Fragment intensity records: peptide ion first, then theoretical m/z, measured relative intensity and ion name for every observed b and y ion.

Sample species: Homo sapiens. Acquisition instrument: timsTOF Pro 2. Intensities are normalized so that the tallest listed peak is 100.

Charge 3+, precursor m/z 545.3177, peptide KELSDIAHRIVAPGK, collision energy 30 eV
Mz 147.113 | i 2 | ann y1;
Mz 204.134 | i 4 | ann y2;
Mz 258.145 | i 3 | ann b2;
Mz 301.187 | i 66 | ann y3;
Mz 343.690 | i 3 | ann b6++;
Mz 370.742 | i 3 | ann y7++;
Mz 371.229 | i 13 | ann b3;
Mz 372.224 | i 29 | ann y4;
Mz 439.272 | i 8 | ann y8++;
Mz 447.738 | i 2 | ann b8++;
Mz 458.261 | i 5 | ann b4;
Mz 471.293 | i 5 | ann y5;
Mz 474.791 | i 3 | ann y9++;
Mz 525.788 | i 11 | ann b9++;
Mz 531.333 | i 32 | ann y10++;
Mz 573.288 | i 19 | ann b5;
Mz 582.330 | i 17 | ann b10++;
Mz 584.377 | i 8 | ann y6;
Mz 588.846 | i 10 | ann y11++;
Mz 631.864 | i 40 | ann b11++;
Mz 632.362 | i 50 | ann y12++;
Mz 667.383 | i 62 | ann b12++;
Mz 686.372 | i 7 | ann b6;
Mz 688.904 | i 100 | ann y13++;
Mz 715.909 | i 4 | ann b13++;
Mz 740.478 | i 10 | ann y7;
Mz 744.420 | i 25 | ann b14++;
Mz 753.425 | i 79 | ann y14++;
Mz 757.409 | i 6 | ann b7;
Mz 877.537 | i 8 | ann y8;
Mz 894.468 | i 3 | ann b8;
Mz 948.574 | i 9 | ann y9;
Mz 1050.569 | i 4 | ann b9;
Mz 1061.658 | i 6 | ann y10;
Mz 1163.653 | i 4 | ann b10;
Mz 1176.685 | i 2 | ann y11;
Mz 1262.722 | i 1 | ann b11;
Mz 1263.717 | i 7 | ann y12;
Mz 1333.759 | i 3 | ann b12;
Mz 1376.801 | i 1 | ann y13

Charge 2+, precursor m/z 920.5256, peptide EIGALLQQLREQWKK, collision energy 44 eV
Mz 371.193 | i 45 | ann b4;
Mz 484.277 | i 100 | ann b5;
Mz 589.346 | i 70 | ann y4;
Mz 718.388 | i 47 | ann y5;
Mz 853.478 | i 33 | ann b8;
Mz 966.562 | i 42 | ann b9;
Mz 987.573 | i 55 | ann y7;
Mz 1115.632 | i 31 | ann y8;
Mz 1243.691 | i 81 | ann y9;
Mz 1356.775 | i 36 | ann y10

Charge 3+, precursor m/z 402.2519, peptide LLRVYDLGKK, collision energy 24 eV
Mz 332.229 | i 29 | ann y3;
Mz 362.205 | i 36 | ann y6++;
Mz 445.313 | i 23 | ann y4;
Mz 482.345 | i 41 | ann b4;
Mz 489.790 | i 32 | ann y8++;
Mz 546.332 | i 100 | ann y9++;
Mz 560.340 | i 24 | ann y5;
Mz 645.408 | i 23 | ann b5;
Mz 723.404 | i 25 | ann y6;
Mz 760.435 | i 36 | ann b6;
Mz 822.472 | i 24 | ann y7

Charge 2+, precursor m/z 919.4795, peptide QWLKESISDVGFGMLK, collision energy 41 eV
Mz 260.197 | i 65 | ann y2;
Mz 428.229 | i 100 | ann b3;
Mz 556.324 | i 43 | ann b4;
Mz 595.327 | i 66 | ann y5;
Mz 652.349 | i 44 | ann y6;
Mz 685.367 | i 8 | ann b5;
Mz 751.417 | i 56 | ann y7;
Mz 885.483 | i 27 | ann b7;
Mz 953.476 | i 70 | ann y9;
Mz 1087.542 | i 30 | ann b9;
Mz 1153.592 | i 53 | ann y11;
Mz 1282.635 | i 75 | ann y12

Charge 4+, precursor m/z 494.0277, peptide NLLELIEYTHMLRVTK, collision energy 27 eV
Mz 442.760 | i 100 | ann y7++;
Mz 493.284 | i 56 | ann y8++;
Mz 616.414 | i 32 | ann y5;
Mz 639.337 | i 74 | ann y10++;
Mz 695.879 | i 47 | ann y11++;
Mz 752.421 | i 47 | ann y12++;
Mz 816.943 | i 48 | ann y13++;
Mz 884.513 | i 49 | ann y7;
Mz 1148.625 | i 32 | ann y9

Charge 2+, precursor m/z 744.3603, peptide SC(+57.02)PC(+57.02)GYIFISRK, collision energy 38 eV
Mz 248.070 | i 42 | ann b2;
Mz 390.246 | i 46 | ann y3;
Mz 503.330 | i 37 | ann y4;
Mz 505.153 | i 32 | ann b4;
Mz 650.398 | i 100 | ann y5;
Mz 725.238 | i 30 | ann b6;
Mz 763.482 | i 13 | ann y6;
Mz 838.322 | i 48 | ann b7;
Mz 926.546 | i 56 | ann y7;
Mz 983.567 | i 25 | ann y8;
Mz 1143.598 | i 36 | ann y9;
Mz 1240.651 | i 29 | ann y10